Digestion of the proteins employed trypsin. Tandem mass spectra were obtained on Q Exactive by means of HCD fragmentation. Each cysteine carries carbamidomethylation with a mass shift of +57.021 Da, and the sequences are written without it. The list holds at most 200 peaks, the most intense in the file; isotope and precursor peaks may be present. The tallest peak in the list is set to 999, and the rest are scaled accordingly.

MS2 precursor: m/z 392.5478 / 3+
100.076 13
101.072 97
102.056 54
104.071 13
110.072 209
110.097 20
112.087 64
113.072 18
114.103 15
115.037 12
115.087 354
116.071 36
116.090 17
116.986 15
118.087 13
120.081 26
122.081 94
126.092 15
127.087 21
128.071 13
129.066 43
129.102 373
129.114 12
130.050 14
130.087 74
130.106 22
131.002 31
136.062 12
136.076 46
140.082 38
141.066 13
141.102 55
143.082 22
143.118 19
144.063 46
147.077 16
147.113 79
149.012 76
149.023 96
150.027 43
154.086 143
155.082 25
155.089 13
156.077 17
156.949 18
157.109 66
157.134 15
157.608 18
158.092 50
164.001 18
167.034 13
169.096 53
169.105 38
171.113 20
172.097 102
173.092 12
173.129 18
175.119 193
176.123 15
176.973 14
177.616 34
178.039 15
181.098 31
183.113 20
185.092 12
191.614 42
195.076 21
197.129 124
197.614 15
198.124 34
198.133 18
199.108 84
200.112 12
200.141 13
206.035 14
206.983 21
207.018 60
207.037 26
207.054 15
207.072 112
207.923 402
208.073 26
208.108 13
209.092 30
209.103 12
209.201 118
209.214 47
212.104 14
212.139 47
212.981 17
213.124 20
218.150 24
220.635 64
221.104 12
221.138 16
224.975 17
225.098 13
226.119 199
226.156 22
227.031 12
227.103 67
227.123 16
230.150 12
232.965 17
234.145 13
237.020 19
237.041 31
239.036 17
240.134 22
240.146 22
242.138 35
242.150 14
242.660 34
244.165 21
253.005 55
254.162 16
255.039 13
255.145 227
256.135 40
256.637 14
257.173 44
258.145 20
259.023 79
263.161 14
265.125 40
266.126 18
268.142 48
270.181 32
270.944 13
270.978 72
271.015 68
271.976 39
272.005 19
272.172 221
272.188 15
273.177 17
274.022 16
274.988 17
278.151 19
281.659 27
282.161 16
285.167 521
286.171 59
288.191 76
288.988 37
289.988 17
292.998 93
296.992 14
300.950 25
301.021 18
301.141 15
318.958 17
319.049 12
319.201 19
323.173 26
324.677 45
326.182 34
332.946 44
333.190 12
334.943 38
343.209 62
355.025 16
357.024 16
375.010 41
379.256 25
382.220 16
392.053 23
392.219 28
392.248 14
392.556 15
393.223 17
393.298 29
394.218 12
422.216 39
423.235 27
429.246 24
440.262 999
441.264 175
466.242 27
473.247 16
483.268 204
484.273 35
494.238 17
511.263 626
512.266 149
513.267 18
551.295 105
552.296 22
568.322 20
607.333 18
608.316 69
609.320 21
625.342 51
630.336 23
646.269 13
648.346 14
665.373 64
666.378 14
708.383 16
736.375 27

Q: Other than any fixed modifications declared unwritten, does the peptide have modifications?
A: Nope.

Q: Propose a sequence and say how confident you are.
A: RQPEPQPAPR
Chance of being right: 0.99
Also possible: none

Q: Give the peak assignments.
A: 175.119 (y1+), 272.172 (y2+), 343.209 (y3+), 440.262 (y4+), 220.635 (y4++), 568.322 (y5+), 665.373 (y6+), 333.190 (y6++), 285.167 (b2+), 382.220 (b3+), 191.614 (b3++), 511.263 (b4+), 256.135 (b4++), 608.316 (b5+), 736.375 (b6+), 157.109 (y1-H2O+), 158.092 (y1-NH3+), 254.162 (y2-H2O+), 255.145 (y2-NH3+), 326.182 (y3-NH3+), 423.235 (y4-NH3+), 551.295 (y5-NH3+), 648.346 (y6-NH3+), 324.677 (y6-NH3++), 268.142 (b2-NH3+), 494.238 (b4-NH3+), 129.114 (a1+), 257.173 (a2+), 483.268 (a4+), 708.383 (a6+), 323.173 (internal-PQP), 101.072 (Q immonium), 102.056 (E immonium), 112.087 (R-NH3 immonium), 176.123 (y1+ M+1), 221.138 (y4++ M+1), 256.637 (b4++ M+1), 273.177 (y2+ M+1), 286.171 (b2+ M+1), 441.264 (y4+ M+1), 484.273 (a4+ M+1), 512.266 (b4+ M+1), 513.267 (b4+ M+2), 552.296 (y5-NH3+ M+1), 609.320 (b5+ M+1), 666.378 (y6+ M+1)